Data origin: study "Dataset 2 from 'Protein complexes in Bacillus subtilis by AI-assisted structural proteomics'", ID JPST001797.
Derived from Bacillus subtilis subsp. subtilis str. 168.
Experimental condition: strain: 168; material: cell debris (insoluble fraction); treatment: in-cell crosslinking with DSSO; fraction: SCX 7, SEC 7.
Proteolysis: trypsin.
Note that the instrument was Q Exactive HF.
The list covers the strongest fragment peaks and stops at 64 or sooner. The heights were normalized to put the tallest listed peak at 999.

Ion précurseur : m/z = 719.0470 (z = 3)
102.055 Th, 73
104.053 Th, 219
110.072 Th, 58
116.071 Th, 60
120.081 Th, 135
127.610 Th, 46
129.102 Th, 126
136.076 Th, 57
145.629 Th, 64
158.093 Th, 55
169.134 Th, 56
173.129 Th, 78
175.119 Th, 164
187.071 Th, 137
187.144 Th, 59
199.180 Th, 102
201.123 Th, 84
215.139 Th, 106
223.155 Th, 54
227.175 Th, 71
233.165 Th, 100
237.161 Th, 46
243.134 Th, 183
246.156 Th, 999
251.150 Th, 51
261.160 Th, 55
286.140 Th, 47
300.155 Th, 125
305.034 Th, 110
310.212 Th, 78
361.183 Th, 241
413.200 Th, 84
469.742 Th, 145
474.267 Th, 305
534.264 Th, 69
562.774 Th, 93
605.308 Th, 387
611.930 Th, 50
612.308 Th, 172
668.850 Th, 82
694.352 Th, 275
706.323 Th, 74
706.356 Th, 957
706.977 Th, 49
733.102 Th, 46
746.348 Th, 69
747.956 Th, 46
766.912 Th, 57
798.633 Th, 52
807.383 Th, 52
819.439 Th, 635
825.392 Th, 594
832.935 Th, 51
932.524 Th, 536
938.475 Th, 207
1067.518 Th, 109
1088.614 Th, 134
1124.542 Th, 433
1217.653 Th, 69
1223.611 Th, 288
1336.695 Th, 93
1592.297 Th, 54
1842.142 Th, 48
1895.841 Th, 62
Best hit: HLNTDLMIEGVLLTMLDAR (prob. 99%)
Modified residues: none; Monoisotopic mass: 2154.1177 Da; Share of listed intensity explained: 83%; Backbone bonds with an ion: 14 of 18; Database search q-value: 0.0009; Observed mass: 2154.119 Da
Assignments:
y2	246.16
y6	706.36
y7	819.44
b7	825.39
y8	932.52
b10	1124.54
y5	605.31
y4	474.27
b11	1223.61
b6	694.35
y3	361.18
M immonium	104.05
b8	938.48
int(IE)	243.13
b11²⁺	612.31
y1	175.12
b8²⁺	469.74
int(EG)	187.07
y10	1088.61
int(IEG)	300.16
b9	1067.52
int(LT)	215.14
int(LL-CO)	199.18
b12	1336.70
b10²⁺	562.77
b7²⁺	413.20
b12²⁺	668.85
E immonium	102.06
int(LL)	227.18
b9²⁺	534.26
y11	1217.65
int(LT-CO)	187.14
H immonium	110.07
b14-H2O²⁺	766.91
y1-NH3	158.09
a2	223.16
b7-H2O	807.38
b2	251.15
int(EGV)	286.14